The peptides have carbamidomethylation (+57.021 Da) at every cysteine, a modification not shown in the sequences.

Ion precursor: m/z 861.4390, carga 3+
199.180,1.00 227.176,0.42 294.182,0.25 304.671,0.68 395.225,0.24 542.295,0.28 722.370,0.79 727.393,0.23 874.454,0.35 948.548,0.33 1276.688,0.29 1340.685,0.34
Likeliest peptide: IIASDNLWESISASM[+15.9949]LLDAELFK (fairly confident)
Mods: oxidation on M15 | Theoretical neutral mass: 2581.2986 Da | Intensity explained: 70% | Bond coverage: 6 of 22 | Precursor neutral mass: 2581.295 Da | Order taken from the database: A3-L7, W8-I11, S12-M15, D18-L21, F22-K23
Matched peaks:
199.180,1.00(a2) 227.176,0.42(b2) 294.182,0.25(y2) 304.671,0.68(unassigned) 395.225,0.24(unassigned) 542.295,0.28(unassigned) 722.370,0.79(y6) 727.393,0.23(b7) 874.454,0.35(unassigned) 948.548,0.33(y8) 1276.688,0.29(y12-CH4SO) 1340.685,0.34(y12)

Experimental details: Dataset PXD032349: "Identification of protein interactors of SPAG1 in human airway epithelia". The specimen is from Homo sapiens. The protein sample was treated with trypsin for digestion. Spectra from Q Exactive HF, fragmentation method HCD.